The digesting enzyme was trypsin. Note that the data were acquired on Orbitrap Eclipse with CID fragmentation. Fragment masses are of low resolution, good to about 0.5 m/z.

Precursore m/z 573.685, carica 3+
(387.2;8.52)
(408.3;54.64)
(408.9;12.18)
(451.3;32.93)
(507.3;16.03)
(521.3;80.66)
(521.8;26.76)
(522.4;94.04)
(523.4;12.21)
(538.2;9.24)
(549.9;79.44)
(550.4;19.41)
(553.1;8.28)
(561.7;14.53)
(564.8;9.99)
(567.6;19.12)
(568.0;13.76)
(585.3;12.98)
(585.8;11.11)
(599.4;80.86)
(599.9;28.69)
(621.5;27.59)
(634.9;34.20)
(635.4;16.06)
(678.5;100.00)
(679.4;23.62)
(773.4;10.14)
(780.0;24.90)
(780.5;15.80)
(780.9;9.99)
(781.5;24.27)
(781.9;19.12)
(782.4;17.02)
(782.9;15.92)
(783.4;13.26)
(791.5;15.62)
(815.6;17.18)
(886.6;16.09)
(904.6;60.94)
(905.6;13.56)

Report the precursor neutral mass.
1718.033 Da. Working: subtract the proton mass 1.00728 from the m/z, then multiply by 3.

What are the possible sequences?
* (+304.21)-GTVAGTLHGVAK(+304.21) (0.99)

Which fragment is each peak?
451.3 -> y(1); 522.4 -> y(2); 621.5 -> y(3); 678.5 -> y(4); 815.6 -> y(5); 408.3 -> y(5)++; 791.5 -> b(6); 904.6 -> b(7); 521.3 -> b(8)++; 549.9 -> b(9)++; 599.4 -> b(10)++; 634.9 -> b(11)++; 886.6 -> b(7)-H2O; 568.0 -> prec-H2O+++; 523.4 -> y(2) isotope; 905.6 -> b(7) isotope